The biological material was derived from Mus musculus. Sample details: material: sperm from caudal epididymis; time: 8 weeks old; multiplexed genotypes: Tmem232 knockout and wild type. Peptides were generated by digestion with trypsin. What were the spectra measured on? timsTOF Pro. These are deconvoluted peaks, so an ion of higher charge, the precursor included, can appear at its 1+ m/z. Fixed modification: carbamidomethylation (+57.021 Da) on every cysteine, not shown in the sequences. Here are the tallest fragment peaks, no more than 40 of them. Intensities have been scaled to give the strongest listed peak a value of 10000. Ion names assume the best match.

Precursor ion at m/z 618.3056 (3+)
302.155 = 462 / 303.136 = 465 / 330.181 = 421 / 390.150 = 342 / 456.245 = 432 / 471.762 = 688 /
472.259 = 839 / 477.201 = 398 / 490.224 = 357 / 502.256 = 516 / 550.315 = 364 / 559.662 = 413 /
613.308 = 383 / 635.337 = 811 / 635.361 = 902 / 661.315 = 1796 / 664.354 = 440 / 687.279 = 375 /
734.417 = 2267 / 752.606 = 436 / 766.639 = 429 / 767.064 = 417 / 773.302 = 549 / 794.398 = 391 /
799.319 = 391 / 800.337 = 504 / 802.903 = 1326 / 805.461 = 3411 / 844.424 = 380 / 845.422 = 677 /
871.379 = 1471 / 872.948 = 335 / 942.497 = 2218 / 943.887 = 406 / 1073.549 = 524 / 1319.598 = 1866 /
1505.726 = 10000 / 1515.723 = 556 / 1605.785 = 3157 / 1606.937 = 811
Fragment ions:
y5 635.361
y6 734.417
y7 805.461
y8²⁺ 471.762
y9 1073.549
y11 1319.598
y13 1505.726
y14²⁺ 802.903
y14-NH3²⁺ 794.398
y15-H2O²⁺ 844.424
b3-H2O 330.181
Leading candidate: FTVSVDMMHAVSYPLR - almost certain, 99%
Modifications: none; Calculated monoisotopic mass: 1851.9012 Da; Mass error: -3.3 ppm; Matched intensity: 52%; Backbone bonds with an ion: 8 of 15; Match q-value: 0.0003; Species: Mus musculus; Neutral mass: 1851.895 Da; Order not shown by the fragments: F1-T2, S4-V5, D6-M7, S12-R16